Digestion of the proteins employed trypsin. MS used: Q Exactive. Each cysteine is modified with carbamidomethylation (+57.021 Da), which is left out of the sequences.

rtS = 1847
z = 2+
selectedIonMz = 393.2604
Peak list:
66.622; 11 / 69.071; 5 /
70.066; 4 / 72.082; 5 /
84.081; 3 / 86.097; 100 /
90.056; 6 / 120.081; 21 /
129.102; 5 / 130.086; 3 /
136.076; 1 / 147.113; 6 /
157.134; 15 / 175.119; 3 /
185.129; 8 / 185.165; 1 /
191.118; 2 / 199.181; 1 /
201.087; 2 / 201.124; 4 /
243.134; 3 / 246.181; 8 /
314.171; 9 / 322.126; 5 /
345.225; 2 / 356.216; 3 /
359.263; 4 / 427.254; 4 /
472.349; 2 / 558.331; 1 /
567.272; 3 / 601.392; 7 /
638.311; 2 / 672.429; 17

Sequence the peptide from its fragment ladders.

From precursor m/z 393.2604 and charge 2+, the neutral mass comes to 784.506 Da.

Here is the y series, read from the C-terminus and starting from water plus a proton (19.018):
y1 147.113: +128.095 = K
y2 246.181: +99.068 = V
y3 359.263: +113.082 = L/I
y4 472.349: +113.086 = L/I
y5 601.392: +129.043 = E
y6 672.429: +71.037 = A
Step from the final y ion to the whole peptide (MH+): 113.08 = L/I

In the b series, reading runs from the N-terminus and begins at a proton (1.007):
b2 185.129: +184.122 = a gap (could be A + L/I, in either order)
b3 314.171: +129.042 = E
b4 427.254: +113.083 = L/I
Step from the final b ion to the whole peptide (MH+ - H2O): 340.25 = a gap, left open

The sequence assigned to this spectrum is IAELLVK, and its computed mass is 784.506 Da. The masses do not tell L from I, so that choice is not read from the ladders.

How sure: 0.99
Peak annotations: y1 147.113 | y2 246.181 | y3 359.263 | y4 472.349 | y5 601.392 | y6 672.429 | b2 185.129 | b3 314.171 | b4 427.254 | y1-H2O 129.102 | y1-NH3 130.086 | a2 157.134 | int. AE 201.087 | int. EL 243.134 | int. ELL 356.216 | Imm-V 72.082 | Imm-K-NH3 84.081 | Imm-L/I 86.097